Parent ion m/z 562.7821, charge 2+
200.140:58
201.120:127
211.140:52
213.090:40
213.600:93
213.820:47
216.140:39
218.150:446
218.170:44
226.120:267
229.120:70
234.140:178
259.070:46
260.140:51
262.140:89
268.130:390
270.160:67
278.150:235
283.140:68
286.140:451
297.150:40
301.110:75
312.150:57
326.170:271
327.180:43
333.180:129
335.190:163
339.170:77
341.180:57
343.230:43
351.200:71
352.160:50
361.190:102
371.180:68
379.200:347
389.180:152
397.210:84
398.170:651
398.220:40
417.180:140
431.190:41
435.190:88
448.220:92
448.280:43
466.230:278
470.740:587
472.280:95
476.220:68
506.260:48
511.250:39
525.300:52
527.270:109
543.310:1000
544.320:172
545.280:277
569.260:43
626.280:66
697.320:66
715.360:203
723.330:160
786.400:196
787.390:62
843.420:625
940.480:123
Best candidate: [+42.0106]-AAPGAGDPLDAK [confident]
Mods: acetylation on the N-terminus | Chemical formula: C48H77N13O18 | Calculated mass: 1123.5510 Da | Measured neutral mass: 1123.550 Da | Order not fixed by the main ion series: G6-D7, P8-L9, A11-K12
Ions assigned: y2+ 218.15 | y3+ 333.18 | y5+ 543.31 | y7+ 715.36 | y8+ 786.40 | y9+ 843.42 | y10+ 940.48 | y10++ 470.74 | y11++ 506.26 | b4+ 339.17 | y2-H2O+ 200.14 | y2-NH3+ 201.12 | y5-H2O+ 525.30 | internal APG 226.12 | internal PGAG 283.14 | internal DPL 326.17 | internal PLDA 397.21 | internal PGAGD 398.17

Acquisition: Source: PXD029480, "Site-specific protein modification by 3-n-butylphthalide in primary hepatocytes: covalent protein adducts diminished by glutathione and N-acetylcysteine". The sample material stems from Rattus norvegicus. The study compares the hepatotoxicity of 3-n-butylphthalide and its major metabolites in primary human and rat hepatocytes, and maps covalent protein adducts formed by the reactive metabolite 3-OH-NBP. It also tests whether glutathione or N-acetylcysteine reduces these adducts. The single deposited run appears to be a control sample from rat hepatocytes. The digestion used trypsin. Acquisition instrument: Q Exactive HF-X.